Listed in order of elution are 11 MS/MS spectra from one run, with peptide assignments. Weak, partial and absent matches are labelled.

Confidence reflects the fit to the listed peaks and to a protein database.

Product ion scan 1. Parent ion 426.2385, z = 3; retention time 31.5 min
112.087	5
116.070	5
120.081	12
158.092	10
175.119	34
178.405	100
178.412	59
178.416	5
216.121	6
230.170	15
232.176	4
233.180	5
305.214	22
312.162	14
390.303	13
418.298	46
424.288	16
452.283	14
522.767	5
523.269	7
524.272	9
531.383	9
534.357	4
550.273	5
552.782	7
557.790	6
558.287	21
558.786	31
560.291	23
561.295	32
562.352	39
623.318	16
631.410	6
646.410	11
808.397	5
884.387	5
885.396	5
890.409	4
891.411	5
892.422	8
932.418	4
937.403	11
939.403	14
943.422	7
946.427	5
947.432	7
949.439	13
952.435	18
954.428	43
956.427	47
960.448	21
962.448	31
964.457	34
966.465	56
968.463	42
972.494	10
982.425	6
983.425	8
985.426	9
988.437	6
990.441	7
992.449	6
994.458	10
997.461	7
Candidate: unassigned
Neutral mass: 1275.694 Da

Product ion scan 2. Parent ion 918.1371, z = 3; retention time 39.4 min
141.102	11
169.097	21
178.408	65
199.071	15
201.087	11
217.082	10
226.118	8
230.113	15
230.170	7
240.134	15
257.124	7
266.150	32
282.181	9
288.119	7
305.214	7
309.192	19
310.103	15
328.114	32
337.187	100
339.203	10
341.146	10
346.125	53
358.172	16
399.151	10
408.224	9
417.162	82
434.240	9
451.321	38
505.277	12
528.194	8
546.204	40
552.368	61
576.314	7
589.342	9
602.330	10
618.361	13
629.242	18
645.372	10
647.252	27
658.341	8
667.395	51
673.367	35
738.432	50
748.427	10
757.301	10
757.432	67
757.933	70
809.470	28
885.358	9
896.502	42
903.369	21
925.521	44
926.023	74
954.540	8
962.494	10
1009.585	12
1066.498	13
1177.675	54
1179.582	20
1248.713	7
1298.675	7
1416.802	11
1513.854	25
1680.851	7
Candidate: unassigned
Neutral mass: 2751.389 Da

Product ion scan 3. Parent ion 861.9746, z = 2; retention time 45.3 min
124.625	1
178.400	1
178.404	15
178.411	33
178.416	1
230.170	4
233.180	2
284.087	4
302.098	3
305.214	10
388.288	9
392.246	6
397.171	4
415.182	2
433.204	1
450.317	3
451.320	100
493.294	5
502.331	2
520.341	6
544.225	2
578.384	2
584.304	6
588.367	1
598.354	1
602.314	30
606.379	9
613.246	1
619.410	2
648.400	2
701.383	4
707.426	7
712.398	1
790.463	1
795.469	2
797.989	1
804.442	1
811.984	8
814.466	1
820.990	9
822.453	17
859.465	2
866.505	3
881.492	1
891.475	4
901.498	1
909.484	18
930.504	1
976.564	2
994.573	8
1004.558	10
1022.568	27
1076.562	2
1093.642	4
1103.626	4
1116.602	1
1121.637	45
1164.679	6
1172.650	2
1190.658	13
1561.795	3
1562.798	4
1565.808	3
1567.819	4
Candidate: no confident match
Neutral mass: 1721.935 Da

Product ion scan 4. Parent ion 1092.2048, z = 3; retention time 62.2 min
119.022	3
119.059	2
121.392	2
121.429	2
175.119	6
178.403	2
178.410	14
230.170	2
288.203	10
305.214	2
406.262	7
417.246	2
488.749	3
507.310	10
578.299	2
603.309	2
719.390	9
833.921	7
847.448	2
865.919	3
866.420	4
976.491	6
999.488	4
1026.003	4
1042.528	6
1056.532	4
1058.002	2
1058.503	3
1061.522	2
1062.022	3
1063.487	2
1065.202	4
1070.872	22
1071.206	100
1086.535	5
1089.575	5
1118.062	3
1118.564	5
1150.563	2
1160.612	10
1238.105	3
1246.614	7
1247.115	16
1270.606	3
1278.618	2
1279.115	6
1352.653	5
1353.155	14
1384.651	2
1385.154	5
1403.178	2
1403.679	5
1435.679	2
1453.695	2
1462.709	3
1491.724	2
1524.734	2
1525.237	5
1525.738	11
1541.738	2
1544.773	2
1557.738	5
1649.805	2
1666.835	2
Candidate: none found
Neutral mass: 3273.593 Da

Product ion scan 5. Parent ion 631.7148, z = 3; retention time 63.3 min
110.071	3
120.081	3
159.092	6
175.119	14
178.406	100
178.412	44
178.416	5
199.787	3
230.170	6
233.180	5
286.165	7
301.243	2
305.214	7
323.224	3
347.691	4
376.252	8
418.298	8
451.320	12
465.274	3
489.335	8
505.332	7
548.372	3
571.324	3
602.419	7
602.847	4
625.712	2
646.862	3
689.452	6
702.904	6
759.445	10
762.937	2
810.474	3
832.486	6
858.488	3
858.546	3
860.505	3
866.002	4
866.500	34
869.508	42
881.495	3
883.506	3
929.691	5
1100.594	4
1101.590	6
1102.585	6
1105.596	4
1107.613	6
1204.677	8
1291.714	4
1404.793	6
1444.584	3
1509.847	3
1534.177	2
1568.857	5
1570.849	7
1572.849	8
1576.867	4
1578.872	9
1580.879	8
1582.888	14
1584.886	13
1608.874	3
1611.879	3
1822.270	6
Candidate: no reliable match
Neutral mass: 1892.123 Da

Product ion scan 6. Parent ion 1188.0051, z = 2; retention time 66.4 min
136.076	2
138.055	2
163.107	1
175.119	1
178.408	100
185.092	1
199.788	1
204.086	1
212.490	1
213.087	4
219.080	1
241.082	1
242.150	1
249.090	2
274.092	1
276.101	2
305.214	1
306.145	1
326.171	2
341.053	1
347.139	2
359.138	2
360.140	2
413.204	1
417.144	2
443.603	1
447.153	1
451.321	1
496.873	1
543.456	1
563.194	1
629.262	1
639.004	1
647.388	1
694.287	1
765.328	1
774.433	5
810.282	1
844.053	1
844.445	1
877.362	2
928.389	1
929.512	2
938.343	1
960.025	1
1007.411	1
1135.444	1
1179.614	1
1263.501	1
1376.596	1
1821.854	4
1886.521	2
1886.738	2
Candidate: unknown
Neutral mass: 2373.996 Da

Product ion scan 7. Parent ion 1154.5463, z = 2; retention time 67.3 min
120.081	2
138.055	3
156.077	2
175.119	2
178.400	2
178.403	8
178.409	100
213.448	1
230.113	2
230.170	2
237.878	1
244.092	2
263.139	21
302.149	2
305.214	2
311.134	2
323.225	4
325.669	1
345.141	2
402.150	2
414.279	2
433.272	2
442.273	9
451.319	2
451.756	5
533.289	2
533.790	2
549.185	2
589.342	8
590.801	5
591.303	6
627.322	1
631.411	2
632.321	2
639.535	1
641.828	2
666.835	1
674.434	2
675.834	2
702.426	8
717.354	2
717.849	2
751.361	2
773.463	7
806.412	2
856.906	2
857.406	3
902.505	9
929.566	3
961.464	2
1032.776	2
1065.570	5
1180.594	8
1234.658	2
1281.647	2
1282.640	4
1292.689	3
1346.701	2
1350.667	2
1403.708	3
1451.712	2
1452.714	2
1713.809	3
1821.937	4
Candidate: (tmtpro)-HFIAEYDTSTQDFGEPF (confidence 90%)
Calculated mass: 2307.0656 Da; Error: +5.4 ppm; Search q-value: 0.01; Neutral mass: 2307.078 Da; Order taken from the database: S9-D12, F13-E15, P16-F17
Fragment annotation: 263.139 = y2; 442.273 = b1; 589.342 = b2; 702.426 = b3; 773.463 = b4; 902.505 = b5; 1065.570 = b6; 1180.594 = b7; 1281.647 = b8; 856.906 = b12++; 632.321 = b8-H2O++; 1350.667 = b9-H2O; 675.834 = b9-H2O++; 1451.712 = b10-H2O; 414.279 = a1; 674.434 = a3; 345.141 = int(TQD); 120.081 = immonium F; 305.214 = whole tag; 857.406 = b12++ 13C; 1452.714 = b10-H2O 13C

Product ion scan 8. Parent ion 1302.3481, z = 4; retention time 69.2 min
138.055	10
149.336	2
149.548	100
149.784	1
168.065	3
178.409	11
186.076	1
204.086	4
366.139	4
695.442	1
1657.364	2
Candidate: none found
Neutral mass: 5205.363 Da

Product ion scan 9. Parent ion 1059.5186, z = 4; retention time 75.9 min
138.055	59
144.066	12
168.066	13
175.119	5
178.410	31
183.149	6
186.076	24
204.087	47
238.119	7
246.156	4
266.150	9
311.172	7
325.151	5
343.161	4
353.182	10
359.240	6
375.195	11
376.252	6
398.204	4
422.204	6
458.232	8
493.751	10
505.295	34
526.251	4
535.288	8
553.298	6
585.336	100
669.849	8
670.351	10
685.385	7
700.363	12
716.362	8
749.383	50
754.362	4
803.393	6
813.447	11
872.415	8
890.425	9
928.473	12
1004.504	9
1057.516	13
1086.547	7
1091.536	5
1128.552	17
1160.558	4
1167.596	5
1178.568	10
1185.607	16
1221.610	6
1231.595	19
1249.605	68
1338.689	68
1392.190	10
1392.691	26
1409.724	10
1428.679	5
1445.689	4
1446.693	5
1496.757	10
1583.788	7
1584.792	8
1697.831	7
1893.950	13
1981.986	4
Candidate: no peptide assigned
Neutral mass: 4234.045 Da

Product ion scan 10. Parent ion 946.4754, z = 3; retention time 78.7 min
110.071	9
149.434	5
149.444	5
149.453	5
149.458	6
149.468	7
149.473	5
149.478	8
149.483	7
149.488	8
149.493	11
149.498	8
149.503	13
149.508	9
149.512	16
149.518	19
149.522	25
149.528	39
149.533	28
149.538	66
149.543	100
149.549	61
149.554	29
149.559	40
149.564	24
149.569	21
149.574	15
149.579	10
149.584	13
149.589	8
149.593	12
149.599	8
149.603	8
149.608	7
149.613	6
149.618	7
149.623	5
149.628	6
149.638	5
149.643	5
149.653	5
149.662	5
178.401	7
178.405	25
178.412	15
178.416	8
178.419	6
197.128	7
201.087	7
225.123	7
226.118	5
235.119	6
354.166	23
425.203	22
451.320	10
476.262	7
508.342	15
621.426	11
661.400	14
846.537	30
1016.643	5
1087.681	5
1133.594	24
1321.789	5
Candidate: none found
Neutral mass: 2836.404 Da

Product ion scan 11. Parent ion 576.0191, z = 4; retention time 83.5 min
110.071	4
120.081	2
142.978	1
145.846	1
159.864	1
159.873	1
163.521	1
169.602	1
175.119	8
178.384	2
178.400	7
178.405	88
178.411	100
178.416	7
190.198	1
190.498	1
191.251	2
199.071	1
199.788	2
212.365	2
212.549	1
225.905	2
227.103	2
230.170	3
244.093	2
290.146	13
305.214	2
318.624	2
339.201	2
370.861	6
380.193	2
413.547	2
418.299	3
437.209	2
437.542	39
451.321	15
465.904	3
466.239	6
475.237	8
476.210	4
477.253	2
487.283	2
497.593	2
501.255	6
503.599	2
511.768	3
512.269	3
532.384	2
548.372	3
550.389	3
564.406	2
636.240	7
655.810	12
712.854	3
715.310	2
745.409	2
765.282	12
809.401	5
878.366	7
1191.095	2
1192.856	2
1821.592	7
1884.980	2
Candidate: none found
Neutral mass: 2300.047 Da

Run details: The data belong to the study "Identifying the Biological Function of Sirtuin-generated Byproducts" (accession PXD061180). The biological source of the sample is Homo sapiens. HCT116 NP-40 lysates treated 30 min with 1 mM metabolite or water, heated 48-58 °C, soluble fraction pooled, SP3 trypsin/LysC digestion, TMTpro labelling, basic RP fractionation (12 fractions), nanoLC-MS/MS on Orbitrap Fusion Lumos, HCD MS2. Proteins were proteolysed with trypsin. The instrument was Orbitrap Fusion Lumos, and the fragmentation method was HCD.